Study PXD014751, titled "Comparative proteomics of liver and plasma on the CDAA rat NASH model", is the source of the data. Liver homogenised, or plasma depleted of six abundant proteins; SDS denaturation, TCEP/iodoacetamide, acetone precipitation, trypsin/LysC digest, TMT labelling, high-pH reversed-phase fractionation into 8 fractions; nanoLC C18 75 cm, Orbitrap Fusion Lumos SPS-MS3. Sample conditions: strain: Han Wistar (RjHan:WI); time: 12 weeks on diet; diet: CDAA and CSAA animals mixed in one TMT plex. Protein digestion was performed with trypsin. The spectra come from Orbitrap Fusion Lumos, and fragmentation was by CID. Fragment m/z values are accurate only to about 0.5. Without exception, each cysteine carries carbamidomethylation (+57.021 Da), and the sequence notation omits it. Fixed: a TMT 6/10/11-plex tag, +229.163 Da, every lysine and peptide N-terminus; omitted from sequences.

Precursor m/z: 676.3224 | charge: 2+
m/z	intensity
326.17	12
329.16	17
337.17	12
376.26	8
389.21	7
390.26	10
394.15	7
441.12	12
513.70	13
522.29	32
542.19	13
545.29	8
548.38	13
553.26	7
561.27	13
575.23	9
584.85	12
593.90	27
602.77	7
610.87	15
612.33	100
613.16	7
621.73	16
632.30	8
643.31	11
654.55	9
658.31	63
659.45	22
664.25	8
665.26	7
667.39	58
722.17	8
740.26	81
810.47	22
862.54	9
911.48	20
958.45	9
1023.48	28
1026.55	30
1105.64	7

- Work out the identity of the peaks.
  [(326.17, "y2 +CF"), (441.12, "y3 +D"), (542.19, "y4 +T"), (643.31, "y5 +T"), (740.26, "y6 +P"), (1023.48, "y9 +GPE"), (329.16, "b1 +V"), (612.33, "b4 +GPE"), (810.47, "b6 +PT"), (911.48, "b7 +T"), (1026.55, "b8 +D"), (722.17, "y6-H2O"), (667.39, "precursor-H2O++"), (613.16, "b4 iso1")]

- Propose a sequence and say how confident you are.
  VGPEPTTDCF (confidence 99%)

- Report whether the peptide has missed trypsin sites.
  Missed cleavages: none.

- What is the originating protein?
  EH domain-containing protein 2 (Ehd2, Q4V8H8), residues 88 to 97.

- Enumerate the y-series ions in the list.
  y2, y3, y4, y5, y6 and y9.